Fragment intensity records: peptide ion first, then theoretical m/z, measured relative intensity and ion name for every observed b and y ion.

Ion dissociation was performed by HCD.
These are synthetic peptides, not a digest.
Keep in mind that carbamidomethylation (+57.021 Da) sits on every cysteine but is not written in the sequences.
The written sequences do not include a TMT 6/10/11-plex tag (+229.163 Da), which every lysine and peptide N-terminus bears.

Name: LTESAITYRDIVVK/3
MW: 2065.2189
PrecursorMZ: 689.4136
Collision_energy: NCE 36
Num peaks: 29
343.254 60 b1
344.252 6 y4++
376.276 95 y1
444.302 18 b2
475.344 77 y2
479.816 6 y6++
561.348 14 y7++
573.345 26 b3
574.413 62 y3
611.871 6 y8++
632.859 25 b9++
660.377 23 b4
687.497 46 y4
690.372 71 b10++
703.932 8 y10++
731.414 68 b5
746.914 15 b11++
747.448 54 y11++
796.448 26 b12++
802.524 49 y5
811.969 25 y12++
844.498 62 b6
845.982 29 b13++
862.493 100 y13++
945.545 37 b7
1108.609 5 b8
1379.737 5 b10
1591.889 3 b12
1690.958 3 b13

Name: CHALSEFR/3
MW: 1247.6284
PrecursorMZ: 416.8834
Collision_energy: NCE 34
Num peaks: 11
175.119 100 y1
264.134 78 b2++
299.652 13 b3++
322.187 58 y2
390.201 52 b1
451.230 5 y3
527.260 61 b2
538.262 59 y4
598.297 9 b3
651.346 31 y5
722.383 17 y6

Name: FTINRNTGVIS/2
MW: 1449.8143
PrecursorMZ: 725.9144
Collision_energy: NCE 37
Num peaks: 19
106.050 2 y1
219.134 20 y2
377.239 36 b1
431.261 17 b5++
478.286 28 b2
488.282 9 b6++
538.806 12 b7++
567.317 54 b8++
591.370 30 b3
616.851 100 b9++
673.393 57 b10++
705.413 28 b4
746.416 7 y7
860.458 14 y8
973.543 17 y9
1074.590 50 y10
1076.605 14 b7
1133.626 15 b8
1232.695 26 b9

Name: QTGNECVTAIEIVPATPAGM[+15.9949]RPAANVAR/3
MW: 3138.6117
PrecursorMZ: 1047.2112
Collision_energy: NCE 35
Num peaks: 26
175.119 100 y1
246.156 8 y2
358.229 100 b1
427.751 17 y8++
459.276 50 b2
516.298 17 b3
613.825 8 y12++
630.341 42 b4
698.394 75 y7
748.394 42 y15++
759.383 67 b5
854.470 25 y17++
918.991 8 y18++
919.414 75 b6
1018.482 100 b7
1061.576 8 y21++
1119.530 58 b8
1190.567 100 b9
1191.125 8 y23++
1303.651 50 b10
1341.179 8 y26++
1391.702 25 y27++
1432.694 92 b11
1495.780 17 y15
1545.778 33 b12
1644.846 50 b13

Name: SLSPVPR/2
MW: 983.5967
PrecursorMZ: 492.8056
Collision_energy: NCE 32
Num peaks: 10
175.119 45 y1
272.172 22 y2
317.202 16 b1
430.286 13 b2
468.293 14 y4
517.318 47 b3
555.325 15 y5
614.371 3 b4
668.409 16 y6
713.440 100 b5

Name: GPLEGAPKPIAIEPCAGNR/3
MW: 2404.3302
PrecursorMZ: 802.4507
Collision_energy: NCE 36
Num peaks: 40
175.119 27 y1
287.192 33 b1
289.162 2 y2
337.656 1 y6++
346.183 5 y3
384.244 4 b2
417.220 8 y4
497.328 16 b3
577.251 3 y5
604.874 100 b8++
626.371 35 b4
653.400 5 b9++
674.304 95 y6
683.393 34 b5
709.942 33 b10++
745.461 44 b11++
754.430 45 b6
777.935 4 y12++
802.003 18 b12++
803.346 16 y7
826.461 47 y13++
851.482 2 b7
861.980 5 y14++
866.524 36 b13++
890.490 13 y15++
916.431 16 y8
955.012 6 y16++
987.468 29 y9
995.066 3 b15++
1011.554 2 y17++
1030.584 1 b16++
1059.095 1 b17++
1060.080 10 y18++
1100.552 6 y10
1116.117 9 b18++
1197.604 65 y11
1208.740 2 b8
1554.862 2 y12
1651.915 6 y13
1779.974 2 y15

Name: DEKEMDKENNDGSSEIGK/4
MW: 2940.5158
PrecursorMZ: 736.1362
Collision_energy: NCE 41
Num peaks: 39
345.197 22 b1
376.276 20 y1
416.252 3 b3++
433.297 100 y2
474.240 10 b2
480.774 11 b4++
521.960 2 b7+++
546.294 4 b5++
546.381 41 y3
564.974 5 b8+++
602.989 5 b9+++
603.807 37 b6++
641.003 8 b10+++
675.424 13 y4
679.345 36 b11+++
698.352 9 b12+++
727.363 9 b13+++
756.374 4 b14+++
762.456 16 y5
782.436 3 b7++
799.388 7 b15+++
849.488 7 y6
866.449 2 y17+++
868.465 8 y12++
906.509 25 y7
925.978 1 y13++
960.540 3 b4
961.001 3 b10++
991.499 2 y14++
1018.514 7 b11++
1021.536 5 y8
1047.025 3 b12++
1090.541 2 b13++
1091.581 2 b5
1135.579 3 y9
1198.578 3 b15++
1206.608 10 b6
1249.622 3 y10
1378.665 2 y11

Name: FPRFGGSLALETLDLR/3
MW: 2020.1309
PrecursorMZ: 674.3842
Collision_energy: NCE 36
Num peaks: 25
175.119 23 y1
288.203 100 y2
315.700 6 b3++
377.239 9 b1
403.230 3 y3
446.256 1 b6++
489.772 4 b7++
516.314 2 y4
546.314 5 b8++
581.832 19 b9++
617.362 13 y5
638.374 16 b10++
702.896 29 b11++
746.404 10 y6
753.419 14 b12++
809.961 2 b13++
822.957 5 y15++
859.488 9 y7
867.475 47 b14++
924.017 2 b15++
930.525 7 y8
1043.609 1 y9
1091.620 1 b8
1162.657 2 b9
1391.753 1 y13

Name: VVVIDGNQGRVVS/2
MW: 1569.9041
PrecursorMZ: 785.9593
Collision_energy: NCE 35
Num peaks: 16
329.239 61 b1
428.307 51 b2
517.309 5 y5
527.375 55 b3
634.370 17 b10++
640.460 26 b4
683.904 10 b11++
733.438 22 b12++
755.486 44 b5
812.508 5 b6
816.432 100 y8
931.459 31 y9
1044.543 18 y10
1111.631 3 b9
1143.612 12 y11
1242.680 17 y12

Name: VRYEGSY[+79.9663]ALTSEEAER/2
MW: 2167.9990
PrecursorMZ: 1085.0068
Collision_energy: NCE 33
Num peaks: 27
175.119 100 y1
304.162 12 y2
329.239 14 b1
375.199 49 y3
485.340 35 b2
504.241 38 y4
618.287 6 b8++
633.284 8 y5
648.403 14 b3
720.316 22 y6
777.446 66 b4
821.364 14 y7
833.390 10 b12++
834.467 7 b5
897.911 17 b13++
920.891 18 y15++
933.430 10 b14++
934.448 7 y8
997.951 20 b15++
1005.485 15 y9
1335.546 7 y11
1348.650 7 b9
1392.568 31 y12
1665.772 8 b12
1684.674 12 y14
1794.815 9 b13
1994.895 12 b15

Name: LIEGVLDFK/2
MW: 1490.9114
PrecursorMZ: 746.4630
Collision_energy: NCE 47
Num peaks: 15
343.254 100 b1
376.276 27 y1
456.338 29 b2
523.344 50 y2
585.381 26 b3
638.371 11 y3
642.402 36 b4
741.471 10 b5
751.455 7 y4
850.524 1 y5
854.555 3 b6
907.545 4 y6
969.582 7 b7
1036.588 3 y7
1149.672 2 y8